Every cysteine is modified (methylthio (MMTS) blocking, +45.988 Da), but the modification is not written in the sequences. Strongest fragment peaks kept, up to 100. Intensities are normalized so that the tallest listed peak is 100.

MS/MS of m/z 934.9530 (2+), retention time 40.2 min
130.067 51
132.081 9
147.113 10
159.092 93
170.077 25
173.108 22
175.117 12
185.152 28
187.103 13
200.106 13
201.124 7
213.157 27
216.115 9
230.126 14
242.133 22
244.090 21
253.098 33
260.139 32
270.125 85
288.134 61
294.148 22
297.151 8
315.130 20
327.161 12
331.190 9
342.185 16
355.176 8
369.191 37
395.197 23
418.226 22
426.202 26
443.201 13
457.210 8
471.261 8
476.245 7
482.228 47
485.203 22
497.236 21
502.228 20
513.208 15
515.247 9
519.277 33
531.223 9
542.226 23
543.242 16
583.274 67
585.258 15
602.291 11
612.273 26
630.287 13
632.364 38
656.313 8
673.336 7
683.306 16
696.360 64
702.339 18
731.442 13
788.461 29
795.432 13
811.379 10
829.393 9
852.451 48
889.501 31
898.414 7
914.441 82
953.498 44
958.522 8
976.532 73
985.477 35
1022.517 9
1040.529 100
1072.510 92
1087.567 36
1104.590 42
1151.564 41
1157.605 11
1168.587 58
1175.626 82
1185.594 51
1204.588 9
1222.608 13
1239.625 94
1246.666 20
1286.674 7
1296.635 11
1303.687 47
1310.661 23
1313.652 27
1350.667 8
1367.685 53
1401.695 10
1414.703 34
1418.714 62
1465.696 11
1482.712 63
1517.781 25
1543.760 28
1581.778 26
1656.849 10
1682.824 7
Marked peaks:
  147.113 y1 +K
  294.148 y2 +M(ox)
  395.197 y3 +T
  482.228 y4 +S
  583.274 y5 +T
  696.360 y6 +L
  795.432 y7 +V
  852.451 y8 +G
  953.498 y9 +T
  1040.529 y10 +S
  1168.587 y11 +Q
  1239.625 y12 +A
  1310.661 y13 +A
  1367.685 y14 +G
  1482.712 y15 +D
  1581.778 y16 +V
  1682.824 y17 +T
  288.134 b2 +WT
  502.228 b4 +VD
  630.287 b6 +GA
  519.277 y5-64
  632.364 y6-64
  889.501 y9-64
  976.532 y10-64
  1022.517 y10-18
  1104.590 y11-64
  1151.564 y11-17
  1175.626 y12-64
  1222.608 y12-17
  1246.666 y13-64
  1303.687 y14-64
  1350.667 y14-17
  1418.714 y15-64
  1465.696 y15-17
  1517.781 y16-64
  270.125 b2-18
  369.191 b3-18
  612.273 b6-18
  811.379 b8-18
  260.139 a2
  602.291 a6
  201.124 int. TV
  315.130 int. DGAA
  159.092 immonium W
Interpretation: WTVDGAAQSTGVLTSTM(ox)K (confidence 99%)
Modified residues: oxidation on M17
Elemental formula: C79H129N21O29S
Intensity explained: 60%
Backbone bonds with an ion: 17 of 17
Observed mass: 1867.891 Da

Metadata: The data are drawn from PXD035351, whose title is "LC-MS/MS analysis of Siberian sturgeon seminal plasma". Derived from Acipenser baerii. Recorded for this sample: material: seminal plasma; treatment: LH-RH injection. Proteins were proteolysed with trypsin. Instrument used: Orbitrap Exploris 480.